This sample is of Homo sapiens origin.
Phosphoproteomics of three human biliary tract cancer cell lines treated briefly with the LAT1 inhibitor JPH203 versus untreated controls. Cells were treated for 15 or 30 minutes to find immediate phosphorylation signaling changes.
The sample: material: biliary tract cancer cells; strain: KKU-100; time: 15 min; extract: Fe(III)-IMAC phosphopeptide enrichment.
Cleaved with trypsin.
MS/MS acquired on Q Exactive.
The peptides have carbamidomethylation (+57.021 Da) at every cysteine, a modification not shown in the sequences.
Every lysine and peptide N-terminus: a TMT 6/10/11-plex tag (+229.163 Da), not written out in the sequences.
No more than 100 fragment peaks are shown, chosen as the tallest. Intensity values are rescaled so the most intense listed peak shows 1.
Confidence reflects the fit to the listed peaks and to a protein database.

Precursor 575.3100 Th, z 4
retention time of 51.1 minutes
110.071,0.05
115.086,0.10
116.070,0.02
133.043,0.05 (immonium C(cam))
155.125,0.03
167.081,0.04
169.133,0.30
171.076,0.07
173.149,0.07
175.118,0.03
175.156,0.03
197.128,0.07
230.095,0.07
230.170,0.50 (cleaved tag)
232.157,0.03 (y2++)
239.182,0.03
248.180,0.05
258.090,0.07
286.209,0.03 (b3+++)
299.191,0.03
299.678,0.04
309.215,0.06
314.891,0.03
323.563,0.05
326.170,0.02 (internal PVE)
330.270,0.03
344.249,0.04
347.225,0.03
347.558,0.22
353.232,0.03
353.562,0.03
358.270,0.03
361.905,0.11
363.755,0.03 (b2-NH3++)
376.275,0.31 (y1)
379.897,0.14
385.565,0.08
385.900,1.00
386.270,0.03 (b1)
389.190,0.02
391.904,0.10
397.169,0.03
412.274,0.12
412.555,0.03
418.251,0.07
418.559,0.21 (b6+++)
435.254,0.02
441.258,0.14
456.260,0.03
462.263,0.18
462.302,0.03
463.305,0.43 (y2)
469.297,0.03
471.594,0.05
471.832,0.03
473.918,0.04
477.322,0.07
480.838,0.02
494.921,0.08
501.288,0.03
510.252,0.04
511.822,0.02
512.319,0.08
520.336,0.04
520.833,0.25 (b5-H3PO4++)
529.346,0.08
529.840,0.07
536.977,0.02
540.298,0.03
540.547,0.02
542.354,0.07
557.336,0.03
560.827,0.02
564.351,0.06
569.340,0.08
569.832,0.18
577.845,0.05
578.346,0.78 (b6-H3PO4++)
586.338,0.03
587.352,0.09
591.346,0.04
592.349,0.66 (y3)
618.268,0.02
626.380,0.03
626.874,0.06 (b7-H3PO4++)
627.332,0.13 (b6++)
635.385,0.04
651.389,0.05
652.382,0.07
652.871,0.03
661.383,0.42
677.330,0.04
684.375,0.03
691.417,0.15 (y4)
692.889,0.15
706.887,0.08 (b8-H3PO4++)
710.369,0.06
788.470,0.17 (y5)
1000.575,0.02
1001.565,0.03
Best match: RKLS[Phospho]DDPCPVESK (confidence 99%)
Error: +2.2 ppm | Explained intensity: 39% | From protein: Mediator of RNA polymerase II transcription subunit 14 (MED14, O60244) | Position in protein: 614-626 | Organism: Homo sapiens | Precursor neutral mass: 2297.211 Da | Order taken from the database: K2-L3, S4-D6, P7-C8